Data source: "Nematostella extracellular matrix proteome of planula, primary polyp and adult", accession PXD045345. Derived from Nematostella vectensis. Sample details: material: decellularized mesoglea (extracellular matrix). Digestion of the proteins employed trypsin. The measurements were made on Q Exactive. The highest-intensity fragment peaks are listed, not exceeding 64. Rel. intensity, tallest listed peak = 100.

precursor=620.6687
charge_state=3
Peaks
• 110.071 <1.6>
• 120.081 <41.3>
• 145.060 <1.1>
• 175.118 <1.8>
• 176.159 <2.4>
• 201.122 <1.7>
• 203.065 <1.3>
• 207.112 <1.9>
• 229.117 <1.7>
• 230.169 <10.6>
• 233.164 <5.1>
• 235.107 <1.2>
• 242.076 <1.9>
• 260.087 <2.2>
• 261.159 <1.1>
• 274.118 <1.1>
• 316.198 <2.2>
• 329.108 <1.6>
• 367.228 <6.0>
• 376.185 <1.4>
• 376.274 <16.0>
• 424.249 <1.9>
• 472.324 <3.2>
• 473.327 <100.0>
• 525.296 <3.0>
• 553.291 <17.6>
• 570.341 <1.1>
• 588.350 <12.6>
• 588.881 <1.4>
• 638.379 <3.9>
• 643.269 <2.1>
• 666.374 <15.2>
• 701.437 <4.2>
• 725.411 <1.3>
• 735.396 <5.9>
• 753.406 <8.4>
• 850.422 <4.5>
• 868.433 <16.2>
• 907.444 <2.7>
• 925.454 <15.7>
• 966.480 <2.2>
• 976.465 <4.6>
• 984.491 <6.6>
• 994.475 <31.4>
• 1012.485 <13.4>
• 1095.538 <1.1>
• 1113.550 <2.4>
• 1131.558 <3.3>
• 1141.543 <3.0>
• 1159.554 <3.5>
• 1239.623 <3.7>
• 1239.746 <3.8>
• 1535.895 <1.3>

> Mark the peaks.
473.33 -> y(2) | 120.08 -> immonium F | 994.48 -> b(8)-H2O | 553.29 -> b(3) | 868.43 -> b(6) | 376.27 -> y(1) | 925.45 -> b(7) | 666.37 -> b(4) | 1012.49 -> b(8) | 588.35 -> y(3) | 230.17 -> tag ion | 753.41 -> b(5) | 984.49 -> a(8) | 367.23 -> b(1) | 735.40 -> b(5)-H2O | 233.16 -> internal-FI-CO | 850.42 -> b(6)-H2O | 701.44 -> y(4) | 638.38 -> a(4) | 1159.55 -> b(9) | 1131.56 -> a(9) | 1141.54 -> b(9)-H2O | 525.30 -> a(3) | 907.44 -> b(7)-H2O | 260.09 -> internal-SDG | 207.11 -> internal-SF-CO | 242.08 -> internal-SDG-H2O | 424.25 -> b(2) | 201.12 -> internal-LS | 229.12 -> internal-ID | 110.07 -> immonium H | 376.19 -> internal-FID | 203.07 -> internal-SD | 725.41 -> a(5) | 235.11 -> internal-SF | 261.16 -> internal-FI | 145.06 -> internal-GS | 570.34 -> y(3)-H2O

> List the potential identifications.
(tmt)-HGELSDGSFIDPK(tmt), probability 99%